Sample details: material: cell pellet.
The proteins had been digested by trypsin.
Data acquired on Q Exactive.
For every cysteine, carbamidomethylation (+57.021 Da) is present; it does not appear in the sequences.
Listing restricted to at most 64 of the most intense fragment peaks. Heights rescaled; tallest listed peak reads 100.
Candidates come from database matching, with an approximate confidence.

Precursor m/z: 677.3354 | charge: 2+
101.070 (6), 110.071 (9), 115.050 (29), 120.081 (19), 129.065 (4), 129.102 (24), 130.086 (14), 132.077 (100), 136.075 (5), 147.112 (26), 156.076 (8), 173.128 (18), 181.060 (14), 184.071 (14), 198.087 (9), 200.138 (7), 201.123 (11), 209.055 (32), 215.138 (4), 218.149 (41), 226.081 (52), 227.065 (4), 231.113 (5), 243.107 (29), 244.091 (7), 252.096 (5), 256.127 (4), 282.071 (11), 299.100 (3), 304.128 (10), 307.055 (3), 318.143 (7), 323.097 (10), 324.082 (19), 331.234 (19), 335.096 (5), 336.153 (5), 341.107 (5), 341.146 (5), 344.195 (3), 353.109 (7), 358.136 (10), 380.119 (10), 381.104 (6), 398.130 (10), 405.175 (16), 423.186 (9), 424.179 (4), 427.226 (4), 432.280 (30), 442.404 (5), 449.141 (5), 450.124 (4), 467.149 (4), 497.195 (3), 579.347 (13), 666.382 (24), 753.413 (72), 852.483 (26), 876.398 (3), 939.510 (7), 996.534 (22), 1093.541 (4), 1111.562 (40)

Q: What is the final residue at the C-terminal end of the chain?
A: That is lysine (K).

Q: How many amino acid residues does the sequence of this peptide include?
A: Length: 13 residues.

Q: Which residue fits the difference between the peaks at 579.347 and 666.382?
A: Measured gap 87.035 versus residue mass 87.032: a match to serine (S).

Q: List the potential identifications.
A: NQDGSVSSFTLAK (99%)

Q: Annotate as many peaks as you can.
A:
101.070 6 immonium Q
110.071 9 ?
115.050 29 ?
120.081 19 immonium F
129.065 4 ?
129.102 24 y1-H2O
130.086 14 y1-NH3
132.077 100 ?
136.075 5 ?
147.112 26 y1
156.076 8 ?
173.128 18 ?
181.060 14 ?
184.071 14 ?
198.087 9 ?
200.138 7 y2-H2O
201.123 11 y2-NH3
209.055 32 ?
215.138 4 TL internal
218.149 41 y2
226.081 52 b2-NH3
227.065 4 ?
231.113 5 ?
243.107 29 b2
244.091 7 QD internal
252.096 5 ?
256.127 4 ?
282.071 11 ?
299.100 3 ?
304.128 10 ?
307.055 3 ?
318.143 7 SFT-H2O internal
323.097 10 ?
324.082 19 ?
331.234 19 y3
335.096 5 ?
336.153 5 SFT internal
341.107 5 b3-NH3
341.146 5 ?
344.195 3 ?
353.109 7 ?
358.136 10 b3
380.119 10 ?
381.104 6 ?
398.130 10 b4-NH3
405.175 16 ?
423.186 9 SSFT internal
424.179 4 ?
427.226 4 ?
432.280 30 y4
442.404 5 ?
449.141 5 ?
450.124 4 ?
467.149 4 ?
497.195 3 ?
579.347 13 y5
666.382 24 y6
753.413 72 y7
852.483 26 y8
876.398 3 ?
939.510 7 y9
996.534 22 y10
1093.541 4 y11-H2O
1111.562 40 y11

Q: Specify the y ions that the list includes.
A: y1, y2, y3, y4, y5, y6, y7, y8, y9, y10 and y11.

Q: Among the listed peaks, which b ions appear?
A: b2 and b3.